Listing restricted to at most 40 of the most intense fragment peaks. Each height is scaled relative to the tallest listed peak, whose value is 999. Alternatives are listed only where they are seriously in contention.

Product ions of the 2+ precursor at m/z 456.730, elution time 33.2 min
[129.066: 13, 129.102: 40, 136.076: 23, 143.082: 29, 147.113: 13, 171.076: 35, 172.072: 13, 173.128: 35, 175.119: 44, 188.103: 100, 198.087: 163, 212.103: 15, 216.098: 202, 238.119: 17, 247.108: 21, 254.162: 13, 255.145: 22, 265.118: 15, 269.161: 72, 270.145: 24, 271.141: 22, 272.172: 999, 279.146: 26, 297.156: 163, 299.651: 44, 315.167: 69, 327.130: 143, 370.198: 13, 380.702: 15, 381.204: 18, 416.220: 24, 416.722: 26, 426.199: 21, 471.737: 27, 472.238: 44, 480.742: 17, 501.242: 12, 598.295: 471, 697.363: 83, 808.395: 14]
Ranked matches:
* NTVPNDPR (near certain)
Modified residues: none
Chemical formula: C37H61N13O14
Matched intensity: 81%
Bond coverage: 5 of 7
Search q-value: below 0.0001
Measured neutral mass: 911.445 Da
Fragment assignments:
y1 175.119
y2 272.172
y4 501.242
y5 598.295
y5^2 299.651
y6 697.363
b2 216.098
b3 315.167
y2-H2O 254.162
y2-NH3 255.145
b2-H2O 198.087
b3-H2O 297.156
a2 188.103
internal PN 212.103
internal PND 327.130
internal VPND 426.199

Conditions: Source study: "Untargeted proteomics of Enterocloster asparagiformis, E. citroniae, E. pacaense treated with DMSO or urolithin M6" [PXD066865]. Sample details: material: cell lysate; treatment: vehicle (DMSO); time: 4 h. The proteins had been digested by trypsin. The instrument was Orbitrap Fusion.